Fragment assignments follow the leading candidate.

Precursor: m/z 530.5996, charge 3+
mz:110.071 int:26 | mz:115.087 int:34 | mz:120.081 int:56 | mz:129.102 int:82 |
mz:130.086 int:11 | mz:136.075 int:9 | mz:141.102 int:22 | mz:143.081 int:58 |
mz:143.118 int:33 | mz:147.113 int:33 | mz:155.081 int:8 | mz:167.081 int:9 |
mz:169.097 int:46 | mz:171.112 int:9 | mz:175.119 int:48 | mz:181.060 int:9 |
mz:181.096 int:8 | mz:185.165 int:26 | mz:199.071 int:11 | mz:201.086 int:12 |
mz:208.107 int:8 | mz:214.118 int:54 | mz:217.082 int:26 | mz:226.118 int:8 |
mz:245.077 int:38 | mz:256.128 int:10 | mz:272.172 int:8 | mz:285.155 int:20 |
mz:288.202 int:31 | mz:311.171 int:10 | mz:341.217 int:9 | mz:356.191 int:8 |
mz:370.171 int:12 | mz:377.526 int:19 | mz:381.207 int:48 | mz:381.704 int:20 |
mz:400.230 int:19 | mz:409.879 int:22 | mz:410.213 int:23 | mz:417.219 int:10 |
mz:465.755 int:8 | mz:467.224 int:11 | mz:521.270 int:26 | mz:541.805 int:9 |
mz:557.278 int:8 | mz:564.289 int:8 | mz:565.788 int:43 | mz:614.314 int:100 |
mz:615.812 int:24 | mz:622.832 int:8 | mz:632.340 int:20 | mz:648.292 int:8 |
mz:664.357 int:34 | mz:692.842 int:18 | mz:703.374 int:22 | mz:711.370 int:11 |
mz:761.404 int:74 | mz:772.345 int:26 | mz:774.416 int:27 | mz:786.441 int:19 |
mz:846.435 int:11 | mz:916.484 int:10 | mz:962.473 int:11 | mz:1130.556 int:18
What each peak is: y1+ +R (175.12); y2+ +P (272.17); y6+ (664.36); y7+ +P (761.40); y7++ (381.21); y9+ +SN (962.47); y11+ +PA (1130.56); y11++ (565.79); y12++ +P (614.31); y12+++ (409.88); b5+ (557.28); internal PAS (256.13); internal PASN (370.17); internal PPASN (467.22); imm H (110.07); imm F (120.08); y12+++ isotope (410.21)
Sequence: FSQPPASNPPSHAPR
Estimated probability: 99%
Precursor mass error: +1.5 ppm | Share of listed intensity explained: 37% | Backbone bonds with an ion: 8 of 14 | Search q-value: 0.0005 | Taxon: Phaeocystis antarctica | Residues the ladder does not order: F1-Q3, S7-N8, P10-A13

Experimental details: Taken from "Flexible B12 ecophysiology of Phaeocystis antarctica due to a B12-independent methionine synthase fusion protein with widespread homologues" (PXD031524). The sample was prepared from Phaeocystis antarctica. Digestion protease: trypsin. Note that the instrument was Q Exactive.